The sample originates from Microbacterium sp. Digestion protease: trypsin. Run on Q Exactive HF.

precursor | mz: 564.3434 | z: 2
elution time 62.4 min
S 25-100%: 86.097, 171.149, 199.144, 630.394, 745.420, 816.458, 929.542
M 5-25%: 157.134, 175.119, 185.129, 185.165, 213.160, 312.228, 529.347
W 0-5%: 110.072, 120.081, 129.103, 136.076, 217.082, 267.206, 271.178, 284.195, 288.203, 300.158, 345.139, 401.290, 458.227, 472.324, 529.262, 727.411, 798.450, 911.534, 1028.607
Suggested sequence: VVLADTGALLR
Confidence: 0.99
Modifications: none | Molecular formula: C50H90N14O15 | Theoretical neutral mass: 1126.6710 Da | Mass error: +1.1 ppm | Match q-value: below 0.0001
Assigned peaks: 86.10 is imm(L/I), 157.13 is int LA-28, 171.15 is a2, 175.12 is y1, 185.13 is int LA, 185.17 is int VL-28, 199.14 is b2, 213.16 is int VL, 217.08 is int DT, 271.18 is y2-17, 284.20 is int VLA, 288.20 is y2, 300.16 is int LAD, 312.23 is b3, 345.14 is int ADTG, 401.29 is y3, 472.32 is y4, 529.35 is y5, 630.39 is y6, 745.42 is y7, 798.45 is y8-18, 816.46 is y8, 911.53 is y9-18, 929.54 is y9, 1028.61 is y10